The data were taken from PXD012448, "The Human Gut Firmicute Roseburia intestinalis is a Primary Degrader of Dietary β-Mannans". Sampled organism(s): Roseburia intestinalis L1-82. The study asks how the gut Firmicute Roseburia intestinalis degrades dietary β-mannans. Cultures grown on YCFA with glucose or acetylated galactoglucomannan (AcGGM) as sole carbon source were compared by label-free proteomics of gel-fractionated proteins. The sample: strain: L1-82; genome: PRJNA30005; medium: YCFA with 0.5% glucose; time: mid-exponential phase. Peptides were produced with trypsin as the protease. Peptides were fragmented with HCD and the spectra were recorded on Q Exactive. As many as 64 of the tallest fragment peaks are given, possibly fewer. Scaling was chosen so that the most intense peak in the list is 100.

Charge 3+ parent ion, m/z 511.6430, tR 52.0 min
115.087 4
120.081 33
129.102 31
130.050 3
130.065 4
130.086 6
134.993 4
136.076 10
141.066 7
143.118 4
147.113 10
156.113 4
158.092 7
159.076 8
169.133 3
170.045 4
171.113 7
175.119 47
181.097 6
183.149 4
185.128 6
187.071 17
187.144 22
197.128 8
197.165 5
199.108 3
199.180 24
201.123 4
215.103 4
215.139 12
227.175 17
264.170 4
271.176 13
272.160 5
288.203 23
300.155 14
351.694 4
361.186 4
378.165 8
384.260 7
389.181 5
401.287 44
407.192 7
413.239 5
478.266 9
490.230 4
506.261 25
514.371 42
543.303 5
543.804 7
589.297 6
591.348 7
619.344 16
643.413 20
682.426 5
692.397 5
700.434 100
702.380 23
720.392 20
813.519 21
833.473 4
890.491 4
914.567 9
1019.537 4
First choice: KYDVITLGEILLR - 99%
PTMs: none | Molecular formula: C71H121N17O20 | Monoisotopic mass: 1531.8974 Da | Error: +6.4 ppm | Explained intensity: 79% | Bonds covered: 10 of 12 | Observed mass: 1531.907 Da | Order taken from the database: K1-D3
Peak annotations: 175.119: y1 | 288.203: y2 | 401.287: y3 | 514.371: y4 | 643.413: y5 | 700.434: y6 | 813.519: y7 | 914.567: y8 | 407.192: b3 | 506.261: b4 | 619.344: b5 | 720.392: b6 | 833.473: b7 | 890.491: b8 | 1019.537: b9 | 158.092: y1-NH3 | 271.176: y2-NH3 | 384.260: y3-NH3 | 682.426: y6-H2O | 389.181: b3-H2O | 702.380: b6-H2O | 351.694: b6-H2O 2+ | 264.170: a2 | 478.266: a4 | 591.348: a5 | 692.397: a6 | 143.118: internal LG-CO | 159.076: internal GE-CO | 171.113: internal LG | 187.071: internal GE | 187.144: internal IT-CO | 197.128: internal IT-H2O | 199.180: internal IL-CO | 215.103: internal DV | 215.139: internal IT | 227.175: internal IL | 272.160: internal TLG | 300.155: internal LGE | 378.165: internal YDV | 413.239: internal LGEI | 136.076: Y immonium